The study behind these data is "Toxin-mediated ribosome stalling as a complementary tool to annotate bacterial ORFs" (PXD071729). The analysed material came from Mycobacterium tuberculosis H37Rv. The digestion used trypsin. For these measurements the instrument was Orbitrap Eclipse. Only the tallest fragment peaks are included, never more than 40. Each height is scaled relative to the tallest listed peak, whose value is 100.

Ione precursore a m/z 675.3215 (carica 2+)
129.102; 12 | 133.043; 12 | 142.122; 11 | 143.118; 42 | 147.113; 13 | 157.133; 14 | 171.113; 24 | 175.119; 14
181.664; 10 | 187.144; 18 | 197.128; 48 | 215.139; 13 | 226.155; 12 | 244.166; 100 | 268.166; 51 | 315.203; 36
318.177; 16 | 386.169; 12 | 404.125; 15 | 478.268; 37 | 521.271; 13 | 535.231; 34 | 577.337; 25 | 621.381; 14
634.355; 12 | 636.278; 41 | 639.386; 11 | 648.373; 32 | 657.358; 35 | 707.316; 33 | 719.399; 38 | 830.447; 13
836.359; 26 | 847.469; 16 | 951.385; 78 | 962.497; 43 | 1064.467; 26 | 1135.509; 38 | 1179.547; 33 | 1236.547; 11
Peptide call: ITAIDEATGC(cam)GGGK (99%)
Theoretical neutral mass: 1348.6293 Da
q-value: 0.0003
Neutral mass: 1348.628 Da
Residues whose order the peaks leave open: G9-C10
Identified fragments: 951.385 -> y10, 268.166 -> b3-H2O, 197.128 -> b2-H2O, 636.278 -> y7, 1135.509 -> y12, 535.231 -> y6, 707.316 -> y8, 1064.467 -> y11, 836.359 -> y9, 187.144 -> a2, 318.177 -> y4, 215.139 -> b2, 147.113 -> y1, 133.043 -> immonium C(cam), 129.102 -> y1-H2O, 1236.547 -> y13
Probably co-isolated: VAGC(cam)DQAAVYAPK/2 at m/z 675.33, with 171.113 -> b2, 244.166 -> y2, 315.203 -> y3, 478.268 -> y4, 577.337 -> y5, 648.373 -> y6, 847.469 -> y8, 962.497 -> y9, 1179.547 -> y11